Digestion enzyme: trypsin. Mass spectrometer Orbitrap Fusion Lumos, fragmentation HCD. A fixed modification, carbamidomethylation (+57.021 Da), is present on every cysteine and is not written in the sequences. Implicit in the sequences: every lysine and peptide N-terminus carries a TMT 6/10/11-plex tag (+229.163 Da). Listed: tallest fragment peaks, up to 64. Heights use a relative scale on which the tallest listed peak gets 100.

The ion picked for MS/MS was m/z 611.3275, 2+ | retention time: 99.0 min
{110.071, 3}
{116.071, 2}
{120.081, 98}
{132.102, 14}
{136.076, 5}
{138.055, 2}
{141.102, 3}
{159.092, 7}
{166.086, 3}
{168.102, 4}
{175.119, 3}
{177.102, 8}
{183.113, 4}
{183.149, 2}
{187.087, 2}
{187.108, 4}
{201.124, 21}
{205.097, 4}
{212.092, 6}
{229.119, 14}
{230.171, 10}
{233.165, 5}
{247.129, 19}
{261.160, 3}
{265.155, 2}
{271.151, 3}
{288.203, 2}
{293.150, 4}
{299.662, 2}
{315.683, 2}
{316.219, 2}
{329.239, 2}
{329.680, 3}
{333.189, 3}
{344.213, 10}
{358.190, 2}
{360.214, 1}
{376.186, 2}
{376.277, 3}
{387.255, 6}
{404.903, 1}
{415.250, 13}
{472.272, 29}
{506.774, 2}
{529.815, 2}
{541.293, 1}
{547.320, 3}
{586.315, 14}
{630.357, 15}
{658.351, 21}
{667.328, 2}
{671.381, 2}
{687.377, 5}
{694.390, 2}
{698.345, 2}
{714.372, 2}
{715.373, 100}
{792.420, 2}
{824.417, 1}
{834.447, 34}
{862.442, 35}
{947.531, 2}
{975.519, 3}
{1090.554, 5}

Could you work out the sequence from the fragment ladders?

Precursor: m/z 611.3275; charge: 2+; neutral mass: 1220.640 Da.

y series read C-terminus first; origin at water plus a proton (19.018):
y1 132.102: +113.084 = L/I
y2 247.129: +115.027 = D
y3 360.214: +113.085 = L/I
Spacing between the final y ion and MH+: 861.43 = a gap (residues unknown)

Stepping through the b ions from the N-terminus, beginning from a proton (1.007):
b1 344.213: +343.206 = N with the terminal +229.16
b2 415.250: +71.037 = A
b3 472.272: +57.022 = G
b4 658.351: +186.079 = W
b5 715.373: +57.022 = G
b6 862.442: +147.069 = F
b7 975.519: +113.077 = L/I
b8 1090.554: +115.035 = D
The last b ion falls 113.08 short of MH+ minus water, which corresponds to L/I

The sequence assigned to this spectrum is NAGWGFLDL, and its computed mass is 1220.639 Da. The ladders do not distinguish L from I.

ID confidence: very high
Ion assignments: 132.10 -> y1+ | 247.13 -> y2+ | 360.21 -> y3+ | 344.21 -> b1+ | 415.25 -> b2+ | 472.27 -> b3+ | 658.35 -> b4+ | 715.37 -> b5+ | 862.44 -> b6+ | 975.52 -> b7+ | 1090.55 -> b8+ | 229.12 -> y2-H2O+ | 698.35 -> b5-NH3+ | 316.22 -> a1+ | 387.26 -> a2+ | 630.36 -> a4+ | 687.38 -> a5+ | 834.45 -> a6+ | 947.53 -> a7+ | 177.10 -> internal GF-CO | 205.10 -> internal GF | 233.17 -> internal FL-CO | 261.16 -> internal FL | 376.19 -> internal FLD | 120.08 -> imm. F | 159.09 -> imm. W | 230.17 -> intact tag